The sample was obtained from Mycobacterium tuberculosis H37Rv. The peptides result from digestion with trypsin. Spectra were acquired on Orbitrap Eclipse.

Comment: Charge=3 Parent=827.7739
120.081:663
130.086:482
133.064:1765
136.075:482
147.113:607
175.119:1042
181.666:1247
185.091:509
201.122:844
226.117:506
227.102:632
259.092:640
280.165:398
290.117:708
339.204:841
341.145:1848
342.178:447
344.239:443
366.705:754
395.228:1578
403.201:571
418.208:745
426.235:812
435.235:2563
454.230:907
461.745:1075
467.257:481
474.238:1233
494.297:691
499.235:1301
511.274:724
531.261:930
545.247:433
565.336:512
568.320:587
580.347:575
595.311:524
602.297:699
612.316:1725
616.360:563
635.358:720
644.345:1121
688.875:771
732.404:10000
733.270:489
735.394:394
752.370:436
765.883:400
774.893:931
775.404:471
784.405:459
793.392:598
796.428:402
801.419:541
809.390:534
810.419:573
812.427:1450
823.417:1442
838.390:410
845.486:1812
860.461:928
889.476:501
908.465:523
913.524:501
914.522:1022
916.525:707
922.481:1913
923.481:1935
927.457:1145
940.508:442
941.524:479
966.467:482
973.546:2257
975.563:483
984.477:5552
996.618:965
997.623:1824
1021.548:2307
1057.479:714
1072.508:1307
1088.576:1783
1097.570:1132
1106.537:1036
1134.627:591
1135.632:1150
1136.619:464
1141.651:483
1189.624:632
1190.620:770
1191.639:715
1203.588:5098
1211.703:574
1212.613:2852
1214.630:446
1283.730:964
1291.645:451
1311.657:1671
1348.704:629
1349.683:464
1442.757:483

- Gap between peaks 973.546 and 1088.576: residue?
  The gap amounts to 115.030; the matching residue is aspartate (D) at residue mass 115.027.

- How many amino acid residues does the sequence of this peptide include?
  The peptide has 23 residues.

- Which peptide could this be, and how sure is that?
  LPQC[+57.0215]IPNVVLGTTDGALPSIPYR
Confidence: 0.99

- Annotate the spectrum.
  136.075 → imm. Y
175.119 → y1+
339.204 → b3+
366.705 → y6++
395.228 → int PSIP
418.208 → y3-NH3+
435.235 → y3+
499.235 → b4+
580.347 → int PNVVLG
595.311 → y11++
612.316 → b5+
635.358 → y5+
732.404 → y6+
823.417 → b7+
845.486 → y7+
916.525 → y8+
922.481 → b8+
923.481 → b8+ iso1
973.546 → y9+
1021.548 → b9+
1088.576 → y10+
1134.627 → b10+
1189.624 → y11+
1190.620 → y11+ iso1
1191.639 → b11+
1442.757 → y14-H2O+

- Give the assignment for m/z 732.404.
  The identity of the m/z 732.404 peak is y6+: the last 6 residues (PSIPYR), charge 1+.

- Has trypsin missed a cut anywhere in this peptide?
  No site was missed.

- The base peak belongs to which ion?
  The m/z 732.404 peak is y6+, meaning the last 6 residues (PSIPYR), charge 1+.